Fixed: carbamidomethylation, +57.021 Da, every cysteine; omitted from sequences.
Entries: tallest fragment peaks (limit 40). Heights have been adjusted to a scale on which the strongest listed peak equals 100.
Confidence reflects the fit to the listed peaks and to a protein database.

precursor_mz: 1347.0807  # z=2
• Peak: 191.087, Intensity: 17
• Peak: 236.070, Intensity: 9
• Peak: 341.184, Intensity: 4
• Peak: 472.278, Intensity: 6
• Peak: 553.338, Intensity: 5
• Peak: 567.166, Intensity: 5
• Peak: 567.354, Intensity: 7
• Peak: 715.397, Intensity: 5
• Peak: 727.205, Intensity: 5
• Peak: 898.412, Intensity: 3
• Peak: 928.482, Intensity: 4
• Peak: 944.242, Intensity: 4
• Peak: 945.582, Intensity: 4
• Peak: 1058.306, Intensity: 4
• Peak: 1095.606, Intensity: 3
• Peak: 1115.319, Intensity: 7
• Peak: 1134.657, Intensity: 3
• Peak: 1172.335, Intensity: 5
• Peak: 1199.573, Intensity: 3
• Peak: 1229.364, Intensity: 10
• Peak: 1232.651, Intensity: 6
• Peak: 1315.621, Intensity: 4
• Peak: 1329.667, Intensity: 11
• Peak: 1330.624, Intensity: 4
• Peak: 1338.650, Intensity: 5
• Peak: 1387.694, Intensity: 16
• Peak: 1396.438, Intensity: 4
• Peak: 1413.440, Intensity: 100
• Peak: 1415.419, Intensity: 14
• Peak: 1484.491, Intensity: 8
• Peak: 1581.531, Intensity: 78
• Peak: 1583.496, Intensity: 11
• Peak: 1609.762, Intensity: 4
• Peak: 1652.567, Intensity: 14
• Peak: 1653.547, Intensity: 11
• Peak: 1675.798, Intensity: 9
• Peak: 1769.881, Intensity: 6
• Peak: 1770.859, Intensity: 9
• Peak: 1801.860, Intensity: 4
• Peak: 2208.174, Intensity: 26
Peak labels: 236.070 = y2+; 567.166 = y6+; 567.354 = b6-H2O+; 727.205 = y7+; 944.242 = y9+; 1058.306 = y11+; 1115.319 = y12+; 1172.335 = y13+; 1229.364 = y14+; 1413.440 = y16+; 1484.491 = y17+; 1581.531 = y18+; 1652.567 = y19+
Top candidate: LLSTVAVGGTAAAPAPSGGGGGGCCGGGCCG
Conf.: 90%
Elemental formula: C105H173N35O40S4
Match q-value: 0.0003
Source protein: Zinc ribbon domain protein (SRIMR7_28345, A0ABY3Z6X4)
Taxon: Streptomyces rimosus

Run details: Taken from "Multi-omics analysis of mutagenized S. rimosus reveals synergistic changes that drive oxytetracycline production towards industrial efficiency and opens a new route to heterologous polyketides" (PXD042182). Source species: Streptomyces rimosus subsp. rimosus. Recorded for this sample: material: cells. Proteins were cut into peptides with trypsin. The experiment used Q Exactive HF as its mass spectrometer. The peak lists were processed by MaxQuant, which moves fragments of known charge to their 1+ m/z.